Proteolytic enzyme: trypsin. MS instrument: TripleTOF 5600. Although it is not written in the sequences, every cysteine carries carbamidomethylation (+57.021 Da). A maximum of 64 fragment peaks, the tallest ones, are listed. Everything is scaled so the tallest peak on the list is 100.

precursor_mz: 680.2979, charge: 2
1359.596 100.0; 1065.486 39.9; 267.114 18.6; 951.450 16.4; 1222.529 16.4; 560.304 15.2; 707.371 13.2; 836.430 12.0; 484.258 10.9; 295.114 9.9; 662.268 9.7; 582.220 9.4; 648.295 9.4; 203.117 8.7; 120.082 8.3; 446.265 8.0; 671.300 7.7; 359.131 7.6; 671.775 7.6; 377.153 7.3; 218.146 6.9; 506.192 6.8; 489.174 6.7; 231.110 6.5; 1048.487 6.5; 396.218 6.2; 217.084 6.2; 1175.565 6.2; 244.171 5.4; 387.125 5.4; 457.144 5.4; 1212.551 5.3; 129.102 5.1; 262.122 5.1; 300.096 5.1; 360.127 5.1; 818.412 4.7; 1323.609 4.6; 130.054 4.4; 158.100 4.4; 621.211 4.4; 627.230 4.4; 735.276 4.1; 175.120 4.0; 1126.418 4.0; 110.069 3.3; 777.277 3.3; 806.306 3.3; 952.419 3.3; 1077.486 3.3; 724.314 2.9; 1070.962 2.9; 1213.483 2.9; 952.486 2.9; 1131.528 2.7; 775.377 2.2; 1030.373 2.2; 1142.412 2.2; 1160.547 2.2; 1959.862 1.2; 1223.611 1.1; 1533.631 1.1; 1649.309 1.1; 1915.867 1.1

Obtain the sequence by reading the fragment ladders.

Neutral precursor mass: 1358.581 Da, from m/z 680.2979 at charge 2+.

y ladder, starting at 19.018 for water plus a proton, read from the C-terminus:
y2 218.146: +199.128 = a gap (could be A + K, in either order)
y4 446.265: +228.119 = a gap (could be D + L/I, or E + V, in either order)
y5 560.304: +114.039 = N
y6 707.371: +147.067 = F
y7 836.430: +129.059 = E
y8 951.450: +115.020 = D
y9 1065.486: +114.036 = N
y10 1212.551: +147.065 = F
From the last y ion to the intact peptide (MH+): 147.04 = M(+15.99)

b ladder as read from the N-terminus, with a proton (1.007) as the base:
b2 295.114: +294.107 = a gap (could be F + M(+15.99), or M + Y, in either order)
b 1213.483: +918.369 = unidentified residues
Mass difference, last b ion to MH+ minus H2O: 128.09 = K

b 1213.483 plus y 218.146 differs from the neutral mass plus two protons by 71.03 = A

Partial sequence: M[Oxidation]FNDEFN[228.119]AK.

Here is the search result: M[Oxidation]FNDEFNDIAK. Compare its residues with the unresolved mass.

The gap of 228.119 is DI, calculated 228.111.
Its calculated mass is 1358.581 Da, and the precursor gives 1358.581.

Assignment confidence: 0.99
Fragment assignments: 120.082 immonium F, 129.102 y1-H2O, 218.146 y2, 267.114 a2, 295.114 b2, 446.265 y4, 506.192 FNDE internal, 560.304 y5, 648.295 p-CH4SO²⁺, 671.300 p-H2O²⁺, 671.775 p-NH3²⁺, 707.371 y6, 818.412 y7-H2O, 836.430 y7, 951.450 y8, 1065.486 y9, 1212.551 y10, 1213.483 b10, 1359.596 p